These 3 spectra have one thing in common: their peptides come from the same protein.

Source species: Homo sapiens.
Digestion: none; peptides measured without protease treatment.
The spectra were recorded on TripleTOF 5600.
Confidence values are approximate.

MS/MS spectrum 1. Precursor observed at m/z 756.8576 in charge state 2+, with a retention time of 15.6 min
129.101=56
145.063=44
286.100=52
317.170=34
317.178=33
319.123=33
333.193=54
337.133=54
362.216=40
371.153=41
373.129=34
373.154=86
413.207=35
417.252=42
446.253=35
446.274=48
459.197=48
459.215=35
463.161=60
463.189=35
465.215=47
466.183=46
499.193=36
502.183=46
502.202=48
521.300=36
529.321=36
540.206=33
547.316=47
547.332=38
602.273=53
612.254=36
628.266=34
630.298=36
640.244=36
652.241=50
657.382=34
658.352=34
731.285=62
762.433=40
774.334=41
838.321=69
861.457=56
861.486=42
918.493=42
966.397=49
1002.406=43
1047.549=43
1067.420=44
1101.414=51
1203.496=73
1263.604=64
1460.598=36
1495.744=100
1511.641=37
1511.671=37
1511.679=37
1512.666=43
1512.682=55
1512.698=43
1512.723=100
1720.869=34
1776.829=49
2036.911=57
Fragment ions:
ion	m/z
y4	337.13
y5	466.18
y7	652.24
y8	838.32
y9	966.40
y10	1067.42
b3	333.19
b4	446.27
b5	547.32
b7	861.46
b8	918.49
b9	1047.55
b11	1263.60
y2-18	145.06
y4-18	319.12
b5-18	529.32
b6-18	657.38
b6-17	658.35
precursor	1512.70
int. WGE	373.15
Peptide call: GKFITQWGEESSGS
P(correct): 99%

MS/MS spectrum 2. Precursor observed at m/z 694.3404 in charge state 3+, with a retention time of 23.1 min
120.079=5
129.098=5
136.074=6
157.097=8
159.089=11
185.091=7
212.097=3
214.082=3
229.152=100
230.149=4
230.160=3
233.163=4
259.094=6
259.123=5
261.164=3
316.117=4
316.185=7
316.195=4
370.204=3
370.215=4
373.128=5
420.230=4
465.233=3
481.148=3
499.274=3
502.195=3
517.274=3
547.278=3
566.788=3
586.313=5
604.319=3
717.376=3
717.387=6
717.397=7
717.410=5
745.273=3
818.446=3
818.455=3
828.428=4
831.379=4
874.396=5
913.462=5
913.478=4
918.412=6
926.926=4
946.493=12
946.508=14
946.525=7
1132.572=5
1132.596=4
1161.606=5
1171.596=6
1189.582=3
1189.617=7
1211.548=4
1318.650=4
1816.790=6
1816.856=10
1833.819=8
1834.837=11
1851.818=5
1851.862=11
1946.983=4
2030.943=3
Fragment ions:
ion	m/z
y2	229.15
y3	316.19
y6	547.28
b2	185.09
b6	604.32
b7	717.40
b8	818.45
b9	946.49
b10	1132.57
b10^2+	566.79
b11	1189.62
b12	1318.65
b18^2+	926.93
y9-18	874.40
b6-18	586.31
b9-17^2+	465.23
b11-18	1171.60
b16-17^2+	831.38
b18-18	1834.84
b18-17^2+	918.41
a2	157.10
a11	1161.61
int. FI-28	233.16
int. EE	259.09
int. FI	261.16
int. GEE	316.12
int. PSGK	370.22
int. SGKF	420.23
int. WGEE	502.20
int. PSGKF	517.27
Imm-F	120.08
Imm-W	159.09
y2 13C	230.16
Peptide call: SPSGKFITQWGEESSGSSPL
P(correct): 99%

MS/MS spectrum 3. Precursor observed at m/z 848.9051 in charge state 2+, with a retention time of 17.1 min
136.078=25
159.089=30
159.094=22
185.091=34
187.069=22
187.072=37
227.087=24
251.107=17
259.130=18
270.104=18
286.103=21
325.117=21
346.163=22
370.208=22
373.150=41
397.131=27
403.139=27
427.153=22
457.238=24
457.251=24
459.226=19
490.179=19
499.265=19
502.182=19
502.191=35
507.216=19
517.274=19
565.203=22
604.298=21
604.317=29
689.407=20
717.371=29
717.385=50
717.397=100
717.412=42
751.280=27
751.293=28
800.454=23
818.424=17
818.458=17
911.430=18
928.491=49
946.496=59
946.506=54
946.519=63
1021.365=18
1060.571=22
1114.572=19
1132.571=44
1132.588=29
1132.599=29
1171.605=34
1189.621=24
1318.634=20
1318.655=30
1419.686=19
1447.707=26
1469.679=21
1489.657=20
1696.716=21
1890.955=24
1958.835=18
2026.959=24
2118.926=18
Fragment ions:
ion	m/z
y6	565.20
y7	751.29
b2	185.09
b5	457.24
b6	604.32
b7	717.40
b8	818.42
b9	946.50
b10	1132.57
b11	1189.62
b12	1318.63
b13	1447.71
y5-18	490.18
b8-18	800.45
b9-18	928.49
b10-18	1114.57
b11-18	1171.61
a13	1419.69
int. PSGK	370.21
int. WGE	373.15
int. GEES	403.14
int. WGEE	502.19
int. PSGKF	517.27
Imm-W	159.09
Peptide call: SPSGKFITQWGEESSG
P(correct): 99%

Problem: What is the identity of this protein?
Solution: Peptidyl-glycine alpha-amidating monooxygenase (PAM, P19021).

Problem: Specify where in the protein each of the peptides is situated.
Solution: SPSGKFITQWGEESSG (660-675), SPSGKFITQWGEESSGSSPL (660-679), GKFITQWGEESSGS (663-676).

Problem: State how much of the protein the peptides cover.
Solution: Covered: 20 of 973 residues = 2%.